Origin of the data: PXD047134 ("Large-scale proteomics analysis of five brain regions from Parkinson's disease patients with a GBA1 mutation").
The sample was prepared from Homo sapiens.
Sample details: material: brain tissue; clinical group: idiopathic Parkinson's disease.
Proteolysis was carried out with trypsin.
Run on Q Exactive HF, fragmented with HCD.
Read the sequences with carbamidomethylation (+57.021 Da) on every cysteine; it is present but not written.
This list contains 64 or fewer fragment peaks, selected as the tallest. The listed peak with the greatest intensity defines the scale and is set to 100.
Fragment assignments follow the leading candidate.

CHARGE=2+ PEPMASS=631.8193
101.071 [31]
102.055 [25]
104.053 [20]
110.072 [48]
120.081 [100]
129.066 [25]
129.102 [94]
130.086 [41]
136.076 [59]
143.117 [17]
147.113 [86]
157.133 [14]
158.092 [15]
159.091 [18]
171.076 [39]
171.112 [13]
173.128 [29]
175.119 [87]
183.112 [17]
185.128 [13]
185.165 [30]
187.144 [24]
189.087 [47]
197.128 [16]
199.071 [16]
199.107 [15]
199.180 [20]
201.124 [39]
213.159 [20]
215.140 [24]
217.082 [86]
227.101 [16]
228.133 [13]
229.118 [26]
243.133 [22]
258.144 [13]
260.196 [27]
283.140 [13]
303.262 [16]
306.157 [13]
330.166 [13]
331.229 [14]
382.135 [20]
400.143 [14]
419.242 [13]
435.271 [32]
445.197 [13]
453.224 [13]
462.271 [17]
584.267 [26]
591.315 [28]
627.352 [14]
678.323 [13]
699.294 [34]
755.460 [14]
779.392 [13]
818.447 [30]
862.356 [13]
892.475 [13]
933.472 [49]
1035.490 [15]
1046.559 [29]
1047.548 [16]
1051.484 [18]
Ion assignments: immonium E at 102.06, immonium M at 104.05, y1-H2O at 129.10, y1-NH3 at 130.09, y1 at 147.11, a2 at 189.09, b2-H2O at 199.07, b2 at 217.08, y2 at 260.20, b3 at 330.17, y3 at 331.23, b4 at 445.20, y4 at 462.27, y5 at 591.32, y7 at 818.45, y8 at 933.47, y9 at 1046.56
Likeliest peptide: TDLN[Deamidated]NLEMAIK, secure
Modifications: deamidation on N4; Elemental formula: C53H91N13O20S; Calculated monoisotopic mass: 1261.6224 Da; Error: +1.3 ppm; Intensity explained: 36%; Bond coverage: 8 of 10; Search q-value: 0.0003; Neutral mass: 1261.624 Da; Residues whose order the peaks leave open: T1-D2, N5-L6